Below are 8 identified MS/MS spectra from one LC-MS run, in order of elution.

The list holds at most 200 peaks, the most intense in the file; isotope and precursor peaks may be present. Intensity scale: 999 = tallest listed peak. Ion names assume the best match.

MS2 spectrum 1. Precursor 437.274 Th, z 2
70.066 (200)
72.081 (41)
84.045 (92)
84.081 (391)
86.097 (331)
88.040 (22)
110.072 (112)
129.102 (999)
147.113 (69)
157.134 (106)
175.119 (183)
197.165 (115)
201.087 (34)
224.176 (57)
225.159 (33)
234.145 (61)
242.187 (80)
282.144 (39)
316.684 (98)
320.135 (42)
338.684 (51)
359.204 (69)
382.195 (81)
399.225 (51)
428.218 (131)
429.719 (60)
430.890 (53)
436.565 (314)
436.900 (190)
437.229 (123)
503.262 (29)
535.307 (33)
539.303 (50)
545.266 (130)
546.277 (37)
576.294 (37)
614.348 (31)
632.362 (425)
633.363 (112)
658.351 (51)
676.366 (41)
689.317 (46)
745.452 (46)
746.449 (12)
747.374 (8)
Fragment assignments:
147.11  y1
234.15  y2
535.31  y5
632.36  y6
316.68  y6++
745.45  y7
242.19  b2
129.10  y1-H2O
614.35  y6-H2O
224.18  b2-H2O
225.16  b2-NH3
399.23  internal PTTV
70.07  imm P
72.08  imm V
84.08  imm K-NH3
86.10  imm L/I
633.36  y6 M+1
Best candidate: KLPTTVSK (high, 99%)
Calculated mass: 872.5331 Da | Protein: Cytoskeleton-associated protein 2 (Ckap2, Q3V1H1) | Taxon: Mus musculus | Neutral mass: 872.533 Da

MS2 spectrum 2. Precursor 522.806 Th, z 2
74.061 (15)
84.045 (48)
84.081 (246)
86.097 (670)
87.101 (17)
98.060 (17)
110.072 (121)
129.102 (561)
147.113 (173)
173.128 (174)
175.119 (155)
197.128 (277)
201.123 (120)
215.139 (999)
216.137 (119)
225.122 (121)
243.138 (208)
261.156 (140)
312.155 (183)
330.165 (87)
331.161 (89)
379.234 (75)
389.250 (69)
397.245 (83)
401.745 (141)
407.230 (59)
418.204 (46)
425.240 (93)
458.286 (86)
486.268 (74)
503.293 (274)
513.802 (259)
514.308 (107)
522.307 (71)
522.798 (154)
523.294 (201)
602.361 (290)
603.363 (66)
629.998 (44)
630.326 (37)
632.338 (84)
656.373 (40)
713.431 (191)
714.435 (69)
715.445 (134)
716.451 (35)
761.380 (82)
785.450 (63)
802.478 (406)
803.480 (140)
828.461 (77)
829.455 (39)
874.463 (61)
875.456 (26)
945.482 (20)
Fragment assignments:
147.11  y1
261.16  y2
389.25  y3
503.29  y4
602.36  y5
715.45  y6
802.48  y7
401.75  y7++
458.29  y8++
243.14  b2
330.17  b3
129.10  y1-H2O
486.27  y4-NH3
785.45  y7-NH3
225.12  b2-H2O
312.16  b3-H2O
425.24  b4-H2O
215.14  a2
513.80  precursor-H2O++
173.13  internal LS-CO
201.12  internal LS
84.05  imm E-H2O
84.08  imm K-NH3
86.10  imm L/I
87.10  imm L/I M+1
514.31  precursor-H2O++ M+1
603.36  y5 M+1
716.45  y6 M+1
803.48  y7 M+1
Best candidate: ELSLVNKNK (high, 99%)
Calculated mass: 1043.5975 Da | Protein: LIM domain and actin-binding protein 1 (Lima1, Q9ERG0) | Taxon: Mus musculus | Neutral mass: 1043.597 Da

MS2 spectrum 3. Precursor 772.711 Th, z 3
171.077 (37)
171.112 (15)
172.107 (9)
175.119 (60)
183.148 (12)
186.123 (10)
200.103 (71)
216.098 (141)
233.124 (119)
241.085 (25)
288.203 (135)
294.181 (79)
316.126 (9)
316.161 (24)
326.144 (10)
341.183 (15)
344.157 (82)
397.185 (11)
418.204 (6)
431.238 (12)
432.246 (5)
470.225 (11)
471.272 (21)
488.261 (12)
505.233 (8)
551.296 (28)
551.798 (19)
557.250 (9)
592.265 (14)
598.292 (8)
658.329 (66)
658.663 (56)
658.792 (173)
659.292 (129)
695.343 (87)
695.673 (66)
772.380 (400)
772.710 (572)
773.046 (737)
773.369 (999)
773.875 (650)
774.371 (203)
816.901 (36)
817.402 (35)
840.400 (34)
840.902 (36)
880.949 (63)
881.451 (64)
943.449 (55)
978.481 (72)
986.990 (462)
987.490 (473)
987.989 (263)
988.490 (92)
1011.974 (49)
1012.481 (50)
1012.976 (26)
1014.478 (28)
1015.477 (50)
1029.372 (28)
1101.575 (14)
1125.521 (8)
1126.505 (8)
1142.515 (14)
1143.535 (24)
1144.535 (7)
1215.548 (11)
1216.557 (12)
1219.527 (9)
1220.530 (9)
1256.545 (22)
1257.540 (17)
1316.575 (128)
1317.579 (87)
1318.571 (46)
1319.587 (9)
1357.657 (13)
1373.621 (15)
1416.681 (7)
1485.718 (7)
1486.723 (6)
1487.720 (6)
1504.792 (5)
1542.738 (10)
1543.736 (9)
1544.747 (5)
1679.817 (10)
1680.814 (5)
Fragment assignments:
294.18  y2
431.24  y3
488.26  y4
1101.58  y9
551.30  y9++
816.90  y14++
880.95  y15++
986.99  y17++
216.10  b3
344.16  b4
1215.55  b12
943.45  b18++
1011.97  b19++
978.48  y17-NH3++
326.14  b4-H2O
316.16  a4
772.71  precursor+++
172.11  internal AQ-CO
200.10  internal AQ
341.18  internal PDK
470.23  internal PDKE
551.80  y9++ M+1
773.05  precursor+++ M+1
817.40  y14++ M+1
881.45  y15++ M+1
987.49  y17++ M+1
987.99  y17++ M+2
988.49  y17++ M+3
1012.48  b19++ M+1
1012.98  b19++ M+2
1216.56  b12 M+1
Best candidate: SGAQPDKESTVDRLSEQGHFK (fairly high, 90%)
Calculated mass: 2315.1142 Da | Protein: E3 ubiquitin-protein ligase RBBP6 (Rbbp6, P97868) | Taxon: Mus musculus | Neutral mass: 2315.111 Da

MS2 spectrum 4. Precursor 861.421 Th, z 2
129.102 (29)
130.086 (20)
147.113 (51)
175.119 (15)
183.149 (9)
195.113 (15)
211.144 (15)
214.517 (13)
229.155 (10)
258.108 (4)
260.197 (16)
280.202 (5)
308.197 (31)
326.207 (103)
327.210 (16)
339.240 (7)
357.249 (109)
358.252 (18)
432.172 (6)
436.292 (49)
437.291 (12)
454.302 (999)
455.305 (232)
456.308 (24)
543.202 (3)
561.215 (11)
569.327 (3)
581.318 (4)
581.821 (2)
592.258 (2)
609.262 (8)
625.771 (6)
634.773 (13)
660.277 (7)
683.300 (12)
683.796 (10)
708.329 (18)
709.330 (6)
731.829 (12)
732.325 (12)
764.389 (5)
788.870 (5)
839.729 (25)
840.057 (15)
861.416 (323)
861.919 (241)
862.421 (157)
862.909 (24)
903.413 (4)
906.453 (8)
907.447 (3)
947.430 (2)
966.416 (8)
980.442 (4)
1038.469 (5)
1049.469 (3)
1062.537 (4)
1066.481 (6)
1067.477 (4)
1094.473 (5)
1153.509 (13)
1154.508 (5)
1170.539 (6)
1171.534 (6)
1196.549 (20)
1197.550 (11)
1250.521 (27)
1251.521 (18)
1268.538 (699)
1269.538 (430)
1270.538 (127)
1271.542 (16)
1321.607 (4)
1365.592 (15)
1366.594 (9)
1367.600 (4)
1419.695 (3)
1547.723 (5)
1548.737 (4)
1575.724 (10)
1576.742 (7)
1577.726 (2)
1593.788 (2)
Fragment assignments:
147.11  y1
260.20  y2
357.25  y3
454.30  y4
569.33  y5
906.45  y8
581.32  y10++
432.17  b4
561.22  b5
903.41  b8
1066.48  b9
1153.51  b10
1268.54  b11
634.77  b11++
1365.59  b12
683.30  b12++
731.83  b13++
1575.72  b14
129.10  y1-H2O
130.09  y1-NH3
339.24  y3-H2O
436.29  y4-H2O
543.20  b5-H2O
1250.52  b11-H2O
625.77  b11-H2O++
1547.72  a14
861.42  precursor++
183.15  internal PL-CO
195.11  internal PP
211.14  internal PL
258.11  internal QE
308.20  internal PPL
358.25  y3 M+1
437.29  y4-H2O M+1
455.31  y4 M+1
456.31  y4 M+2
581.82  y10++ M+1
683.80  b12++ M+1
732.33  b13++ M+1
861.92  precursor++ M+1
862.42  precursor++ M+2
1067.48  b9 M+1
1154.51  b10 M+1
1251.52  b11-H2O M+1
1269.54  b11 M+1
1270.54  b11 M+2
1271.54  b11 M+3
1366.59  b12 M+1
1367.60  b12 M+2
1548.74  a14 M+1
Best candidate: SSQEEVRSYSDPPLK (fairly high, 90%)
Calculated mass: 1720.8268 Da | Protein: Heterogeneous nuclear ribonucleoprotein F (Hnrnpf, Q9Z2X1) | Taxon: Mus musculus | Neutral mass: 1720.827 Da

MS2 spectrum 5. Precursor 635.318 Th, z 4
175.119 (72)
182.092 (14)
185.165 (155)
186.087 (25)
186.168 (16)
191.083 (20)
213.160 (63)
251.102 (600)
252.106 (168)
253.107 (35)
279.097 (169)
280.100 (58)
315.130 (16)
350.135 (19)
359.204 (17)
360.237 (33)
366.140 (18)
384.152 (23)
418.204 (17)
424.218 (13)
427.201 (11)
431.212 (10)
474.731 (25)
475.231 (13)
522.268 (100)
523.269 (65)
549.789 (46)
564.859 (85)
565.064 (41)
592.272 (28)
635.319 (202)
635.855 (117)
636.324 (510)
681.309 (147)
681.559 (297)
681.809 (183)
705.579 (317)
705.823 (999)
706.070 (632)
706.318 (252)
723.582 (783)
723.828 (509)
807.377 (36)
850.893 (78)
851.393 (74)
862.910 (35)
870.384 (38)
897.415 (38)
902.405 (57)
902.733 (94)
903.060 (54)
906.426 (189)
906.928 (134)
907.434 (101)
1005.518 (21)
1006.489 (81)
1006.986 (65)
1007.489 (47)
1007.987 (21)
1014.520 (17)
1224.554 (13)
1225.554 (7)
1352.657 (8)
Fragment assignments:
427.20  y8++
1224.55  y11
1352.66  y12
862.91  y16++
906.43  y17++
1006.49  y19++
213.16  b2
1014.52  b10
897.42  y17-H2O++
185.17  a2
635.32  precursor++++
186.17  a2 M+1
906.93  y17++ M+1
907.43  y17++ M+2
1006.99  y19++ M+1
1007.49  y19++ M+2
1007.99  y19++ M+3
1225.55  y11 M+1
Best candidate: LVEGQSISAETAKELEHNSSSHGK (fairly high, 90%)
Calculated mass: 2537.2358 Da | Protein: Retroelement silencing factor 1 (Resf1, Q5DTW7) | Taxon: Mus musculus | Neutral mass: 2537.243 Da

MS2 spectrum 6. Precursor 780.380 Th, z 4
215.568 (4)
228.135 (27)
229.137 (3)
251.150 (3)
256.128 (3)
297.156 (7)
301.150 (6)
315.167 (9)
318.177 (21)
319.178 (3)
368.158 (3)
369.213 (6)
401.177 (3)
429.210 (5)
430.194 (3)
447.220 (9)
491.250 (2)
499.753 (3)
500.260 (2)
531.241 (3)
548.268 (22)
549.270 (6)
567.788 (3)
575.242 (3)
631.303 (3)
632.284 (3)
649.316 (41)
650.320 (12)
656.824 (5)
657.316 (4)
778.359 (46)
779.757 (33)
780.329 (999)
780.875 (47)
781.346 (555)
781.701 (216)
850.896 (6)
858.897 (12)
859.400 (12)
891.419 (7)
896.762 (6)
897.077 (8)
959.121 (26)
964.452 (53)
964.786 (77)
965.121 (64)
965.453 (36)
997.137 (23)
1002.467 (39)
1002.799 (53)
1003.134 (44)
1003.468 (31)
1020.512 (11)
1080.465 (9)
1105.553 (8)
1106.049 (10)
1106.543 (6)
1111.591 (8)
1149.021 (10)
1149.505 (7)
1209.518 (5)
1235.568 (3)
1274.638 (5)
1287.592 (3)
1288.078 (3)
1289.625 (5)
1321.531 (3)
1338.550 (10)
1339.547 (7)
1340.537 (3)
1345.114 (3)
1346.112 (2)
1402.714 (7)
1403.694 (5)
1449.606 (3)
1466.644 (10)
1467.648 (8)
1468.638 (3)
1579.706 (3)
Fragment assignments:
318.18  y3
447.22  y4
548.27  y5
649.32  y6
778.36  y7
1080.47  y10
1338.55  y12
1466.64  y13
858.90  y15++
964.45  y25+++
1002.47  y26+++
228.14  b2
315.17  b3
499.75  b9++
1111.59  b10
1402.71  b12
1105.55  b19++
301.15  y3-NH3
429.21  y4-H2O
430.19  y4-NH3
531.24  y5-NH3
631.30  y6-H2O
632.28  y6-NH3
1321.53  y12-NH3
1449.61  y13-NH3
1287.59  y22-NH3++
297.16  b3-H2O
251.15  internal HL
229.14  b2 M+1
319.18  y3 M+1
549.27  y5 M+1
650.32  y6 M+1
859.40  y15++ M+1
964.79  y25+++ M+1
965.12  y25+++ M+2
965.45  y25+++ M+3
1002.80  y26+++ M+1
1003.13  y26+++ M+2
1003.47  y26+++ M+3
1106.05  b19++ M+1
1106.54  b19++ M+2
1339.55  y12 M+1
1467.65  y13 M+1
Best candidate: LNSVNNRAELYQHLKEENGMETTENGK (high, 99%)
Calculated mass: 3117.4785 Da | Protein: Integrator complex subunit 13 (Ints13, A0A0N4SVS8) | Taxon: Mus musculus | Neutral mass: 3117.491 Da

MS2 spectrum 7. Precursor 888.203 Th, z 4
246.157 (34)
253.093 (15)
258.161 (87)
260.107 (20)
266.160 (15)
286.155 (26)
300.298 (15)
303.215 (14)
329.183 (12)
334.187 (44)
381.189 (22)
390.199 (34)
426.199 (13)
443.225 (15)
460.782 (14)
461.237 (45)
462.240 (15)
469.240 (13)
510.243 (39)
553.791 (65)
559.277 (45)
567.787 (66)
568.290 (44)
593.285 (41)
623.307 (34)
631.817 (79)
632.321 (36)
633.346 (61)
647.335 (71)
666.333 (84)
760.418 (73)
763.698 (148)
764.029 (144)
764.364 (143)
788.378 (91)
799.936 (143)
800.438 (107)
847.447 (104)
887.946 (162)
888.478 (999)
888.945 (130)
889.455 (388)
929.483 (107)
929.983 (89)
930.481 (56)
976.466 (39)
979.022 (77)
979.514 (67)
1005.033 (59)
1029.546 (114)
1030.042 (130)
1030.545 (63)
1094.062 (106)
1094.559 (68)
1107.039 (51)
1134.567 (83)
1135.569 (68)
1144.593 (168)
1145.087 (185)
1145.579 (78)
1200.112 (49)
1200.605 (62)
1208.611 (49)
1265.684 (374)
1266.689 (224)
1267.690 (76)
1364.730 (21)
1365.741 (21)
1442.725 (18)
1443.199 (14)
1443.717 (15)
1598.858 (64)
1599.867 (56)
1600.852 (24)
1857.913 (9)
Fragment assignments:
390.20  y3
461.24  y4
647.34  y6
847.45  y8
1265.68  y12
633.35  y12++
1598.86  y15
799.94  y15++
929.48  y17++
979.02  y18++
1029.55  y19++
1094.06  y20++
1144.59  y21++
1208.61  y22++
1442.73  y27++
286.16  b2
666.33  b5
1134.57  b10
567.79  b10++
631.82  b11++
976.47  b17++
443.23  y4-H2O
1200.11  y22-NH3++
559.28  b10-NH3++
623.31  b11-NH3++
788.38  b14-H2O++
258.16  a2
253.09  internal DH
260.11  internal MQ
266.16  internal HK
329.18  internal VQT
334.19  internal PHV
381.19  internal DHK
469.24  internal PASNV
462.24  y4 M+1
568.29  b10++ M+1
632.32  b11++ M+1
800.44  y15++ M+1
929.98  y17++ M+1
930.48  y17++ M+2
1030.04  y19++ M+1
1030.55  y19++ M+2
1094.56  y20++ M+1
1135.57  b10 M+1
1145.09  y21++ M+1
1145.58  y21++ M+2
1200.61  y22-NH3++ M+1
1266.69  y12 M+1
1267.69  y12 M+2
1599.87  y15 M+1
Best candidate: WVDHKPASNVQTETVMQPHVPHAITVSVANEK (fairly high, 90%)
Calculated mass: 3548.7834 Da | Protein: Kinesin-like protein KIF23 (Kif23, E9Q5G3) | Taxon: Mus musculus | Neutral mass: 3548.783 Da

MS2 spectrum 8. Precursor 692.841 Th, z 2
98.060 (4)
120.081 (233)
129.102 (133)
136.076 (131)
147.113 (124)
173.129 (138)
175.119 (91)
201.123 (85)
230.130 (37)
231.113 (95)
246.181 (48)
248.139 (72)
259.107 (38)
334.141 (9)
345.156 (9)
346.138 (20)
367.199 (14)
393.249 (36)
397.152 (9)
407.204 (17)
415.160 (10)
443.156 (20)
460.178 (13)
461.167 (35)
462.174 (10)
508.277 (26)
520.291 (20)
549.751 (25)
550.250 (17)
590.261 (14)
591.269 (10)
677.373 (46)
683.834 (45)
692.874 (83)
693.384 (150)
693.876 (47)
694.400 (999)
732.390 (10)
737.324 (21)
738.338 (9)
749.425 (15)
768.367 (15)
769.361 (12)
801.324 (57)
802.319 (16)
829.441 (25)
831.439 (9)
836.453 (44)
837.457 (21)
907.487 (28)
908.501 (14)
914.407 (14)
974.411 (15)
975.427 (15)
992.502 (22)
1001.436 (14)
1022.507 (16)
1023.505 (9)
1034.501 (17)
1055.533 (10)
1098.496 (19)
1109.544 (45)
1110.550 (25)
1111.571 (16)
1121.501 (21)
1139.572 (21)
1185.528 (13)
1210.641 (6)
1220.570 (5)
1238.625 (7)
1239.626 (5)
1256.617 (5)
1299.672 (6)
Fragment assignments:
147.11  y1
246.18  y2
393.25  y3
508.28  y4
749.43  y6
836.45  y7
907.49  y8
1022.51  y9
1109.54  y10
1256.62  y11
129.10  y1-H2O
732.39  y6-NH3
259.11  b2-NH3
345.16  b3-H2O
346.14  b3-NH3
460.18  b4-H2O
461.17  b4-NH3
974.41  b9-H2O
1121.50  b10-H2O
1220.57  b11-H2O
248.14  a2
683.83  precursor-H2O++
120.08  imm F
462.17  b4-NH3 M+1
837.46  y7 M+1
1023.51  y9 M+1
1110.55  y10 M+1
Best candidate: QFSDASQLDFVK (high, 99%)
Calculated mass: 1383.6670 Da | Protein: Partitioning defective 3 homolog (Pard3, Q99NH2) | Taxon: Mus musculus | Neutral mass: 1383.667 Da

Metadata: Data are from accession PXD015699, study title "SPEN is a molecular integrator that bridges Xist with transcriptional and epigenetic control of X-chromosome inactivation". This one is from Mus musculus. Sample details: material: nuclear extract; extract: GFP-trap immunoprecipitate. Proteolysis was carried out with trypsin. These are HCD spectra acquired on Q Exactive HF-X.